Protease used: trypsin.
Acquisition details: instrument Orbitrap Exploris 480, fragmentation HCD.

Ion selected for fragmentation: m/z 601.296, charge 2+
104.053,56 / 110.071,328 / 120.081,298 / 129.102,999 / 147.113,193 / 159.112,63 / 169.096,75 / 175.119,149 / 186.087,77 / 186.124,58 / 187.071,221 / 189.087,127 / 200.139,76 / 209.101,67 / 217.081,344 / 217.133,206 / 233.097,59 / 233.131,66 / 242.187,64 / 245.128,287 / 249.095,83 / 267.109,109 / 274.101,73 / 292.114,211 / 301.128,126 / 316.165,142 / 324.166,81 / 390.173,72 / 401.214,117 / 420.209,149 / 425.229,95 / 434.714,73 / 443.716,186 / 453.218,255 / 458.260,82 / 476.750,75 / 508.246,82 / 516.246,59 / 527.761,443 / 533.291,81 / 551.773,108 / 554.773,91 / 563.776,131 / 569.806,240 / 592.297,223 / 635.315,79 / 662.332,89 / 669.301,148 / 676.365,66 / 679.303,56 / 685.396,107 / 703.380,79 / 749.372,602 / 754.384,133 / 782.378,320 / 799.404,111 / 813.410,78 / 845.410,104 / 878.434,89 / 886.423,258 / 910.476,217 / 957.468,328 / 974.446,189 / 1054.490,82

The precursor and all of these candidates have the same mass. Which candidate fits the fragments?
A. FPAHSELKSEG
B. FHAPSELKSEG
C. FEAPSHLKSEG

The answer is FPAHSELKSEG, option A.

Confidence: 0.99
Peaks accounted for:
ion	m/z
imm(H)	110.071
imm(F)	120.081
PA internal	169.096
y2-H2O	187.071
SE-CO internal	189.087
AH internal	209.101
SE internal	217.081
a2	217.133
LK internal	242.187
b2	245.128
y3-H2O	274.101
y3	292.114
b3	316.165
y4	420.209
a4	425.229
y8-H2O(2+)	434.714
y8(2+)	443.716
b4	453.218
SELK internal	458.260
y10(2+)	527.761
y5	533.291
b10-H2O(2+)	554.773
b10(2+)	563.776
parent-H2O(2+)	592.297
PAHSEL internal	635.315
y6	662.332
b6	669.301
y7	749.372
a7	754.384
b7	782.378
y8	886.423
b8	910.476
y9	957.468